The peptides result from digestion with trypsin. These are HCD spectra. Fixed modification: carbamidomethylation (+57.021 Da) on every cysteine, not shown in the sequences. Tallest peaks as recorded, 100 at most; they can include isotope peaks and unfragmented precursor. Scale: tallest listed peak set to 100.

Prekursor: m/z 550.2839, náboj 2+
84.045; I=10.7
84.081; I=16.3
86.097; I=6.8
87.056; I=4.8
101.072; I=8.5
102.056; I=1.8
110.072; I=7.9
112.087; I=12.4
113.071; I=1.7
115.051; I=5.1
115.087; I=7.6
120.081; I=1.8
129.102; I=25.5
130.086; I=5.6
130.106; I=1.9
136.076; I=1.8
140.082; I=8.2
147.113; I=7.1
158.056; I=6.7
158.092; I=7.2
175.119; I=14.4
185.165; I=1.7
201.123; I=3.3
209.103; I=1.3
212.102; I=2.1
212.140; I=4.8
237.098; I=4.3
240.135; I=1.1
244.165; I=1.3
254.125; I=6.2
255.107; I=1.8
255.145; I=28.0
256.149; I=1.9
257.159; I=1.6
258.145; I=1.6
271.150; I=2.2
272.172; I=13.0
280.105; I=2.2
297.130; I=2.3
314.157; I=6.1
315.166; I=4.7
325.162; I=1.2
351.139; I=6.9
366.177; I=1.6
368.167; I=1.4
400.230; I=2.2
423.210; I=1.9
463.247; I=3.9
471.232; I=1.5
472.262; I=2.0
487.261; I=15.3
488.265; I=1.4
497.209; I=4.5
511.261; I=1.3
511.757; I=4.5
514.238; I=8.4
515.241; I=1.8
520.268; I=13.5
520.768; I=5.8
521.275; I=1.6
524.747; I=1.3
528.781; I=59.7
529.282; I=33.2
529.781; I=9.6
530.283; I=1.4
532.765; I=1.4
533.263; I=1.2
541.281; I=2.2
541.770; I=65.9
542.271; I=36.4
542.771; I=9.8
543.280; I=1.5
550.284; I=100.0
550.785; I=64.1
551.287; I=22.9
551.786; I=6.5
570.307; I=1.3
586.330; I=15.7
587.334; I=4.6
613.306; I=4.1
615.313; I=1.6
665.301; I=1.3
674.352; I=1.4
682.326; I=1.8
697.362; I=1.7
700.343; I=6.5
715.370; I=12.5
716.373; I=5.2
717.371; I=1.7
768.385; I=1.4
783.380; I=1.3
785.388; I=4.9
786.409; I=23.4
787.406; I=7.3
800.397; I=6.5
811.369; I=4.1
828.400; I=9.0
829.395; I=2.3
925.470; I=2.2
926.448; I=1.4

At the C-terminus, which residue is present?
R, that is, arginine.

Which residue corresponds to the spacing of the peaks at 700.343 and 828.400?
Observed difference: 128.057. Matching residue: glutamine (Q). Residue mass: 128.059.

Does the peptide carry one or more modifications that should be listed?
Yes - carbamylation on the N-terminus.

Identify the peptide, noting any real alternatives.
[+43.0058]-NRAEVSQPR (very strong)

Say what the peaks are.
550.284: parent++
541.770: parent-NH3++
550.785: parent++ isotope
542.271: parent-NH3++ isotope
255.145: y2-NH3+
786.409: y7+
551.287: parent++ 2nd isotope
586.330: y5+
487.261: y4+
175.119: y1+
272.172: y2+
715.370: y6+
112.087: imm. R-NH3
84.045: imm. E-H2O
542.771: parent-NH3++ 2nd isotope
828.400: b7+
101.072: imm. Q
514.238: b4+
787.406: y7+ isotope
158.092: y1-NH3+
158.056: b1+
700.343: b6+
800.397: a7+
551.786: parent++ 3rd isotope
314.157: b2+
716.373: y6+ isotope
87.056: imm. N
315.166: VSQ internal
587.334: y5+ isotope
497.209: b4-NH3+
613.306: b5+
811.369: b7-NH3+
463.247: y8-NH3++
297.130: b2-NH3+
541.281: parent-H2O++
400.230: y3+
256.149: y2-NH3+ isotope
102.056: imm. E
682.326: b6-H2O+
515.241: b4+ isotope
717.371: y6+ 2nd isotope
697.362: y6-H2O+
488.265: y4+ isotope
368.167: b3-NH3+

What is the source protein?
Ubiquitin-like modifier-activating enzyme 1 (UBA1, P22314), residues 126 to 134.

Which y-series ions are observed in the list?
y1, y2, y3, y4, y5, y6 and y7.

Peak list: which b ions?
b1, b2, b4, b5, b6 and b7.